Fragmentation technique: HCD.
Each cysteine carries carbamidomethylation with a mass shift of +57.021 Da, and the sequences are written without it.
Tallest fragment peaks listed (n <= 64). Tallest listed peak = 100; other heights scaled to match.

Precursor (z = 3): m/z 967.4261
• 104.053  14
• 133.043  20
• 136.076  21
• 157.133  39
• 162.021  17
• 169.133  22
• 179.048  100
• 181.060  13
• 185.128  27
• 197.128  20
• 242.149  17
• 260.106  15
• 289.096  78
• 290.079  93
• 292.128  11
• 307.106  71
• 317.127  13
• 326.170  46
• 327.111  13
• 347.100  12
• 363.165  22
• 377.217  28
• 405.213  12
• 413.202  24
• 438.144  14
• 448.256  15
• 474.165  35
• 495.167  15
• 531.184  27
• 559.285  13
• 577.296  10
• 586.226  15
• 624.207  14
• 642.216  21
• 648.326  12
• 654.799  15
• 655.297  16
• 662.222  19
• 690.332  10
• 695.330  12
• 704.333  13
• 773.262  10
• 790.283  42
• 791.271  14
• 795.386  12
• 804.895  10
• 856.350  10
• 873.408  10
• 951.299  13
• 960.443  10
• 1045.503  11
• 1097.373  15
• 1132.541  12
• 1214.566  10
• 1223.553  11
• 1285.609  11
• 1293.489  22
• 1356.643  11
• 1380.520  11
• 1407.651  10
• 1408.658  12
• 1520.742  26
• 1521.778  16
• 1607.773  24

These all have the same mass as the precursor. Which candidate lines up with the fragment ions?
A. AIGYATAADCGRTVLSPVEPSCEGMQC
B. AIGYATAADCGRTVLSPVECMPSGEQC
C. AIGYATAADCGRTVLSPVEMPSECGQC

A

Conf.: almost certain, 99%
Peak annotations:
Imm-M 104.053
Imm-C(cam) 133.043
Imm-Y 136.076
a(2) 157.133
PV-CO internal 169.133
y(1) 179.048
b(2) 185.128
PV internal 197.128
b(3) 242.149
MQ internal 260.106
y(2)-H2O 289.096
y(2)-NH3 290.079
GYA internal 292.128
y(2) 307.106
GMQ internal 317.127
PVE internal 326.170
ADC internal 347.100
a(4) 377.217
b(4) 405.213
SPVE internal 413.202
y(3) 438.144
EPSC internal 474.165
y(4) 495.167
PSCEG internal 531.184
b(6)-H2O 559.285
b(6) 577.296
y(5) 624.207
b(7) 648.326
b(13)²⁺ 654.799
b(13)²⁺+i 655.297
PSCEGM internal 662.222
b(14)-H2O²⁺ 695.330
b(14)²⁺ 704.333
b(16)-H2O²⁺ 795.386
y(8)-NH3 951.299
y(9) 1097.373
b(24)-NH3²⁺ 1223.553
y(11) 1293.489
y(12) 1380.520
b(14) 1407.651
b(14)+i 1408.658
b(15) 1520.742
b(16) 1607.773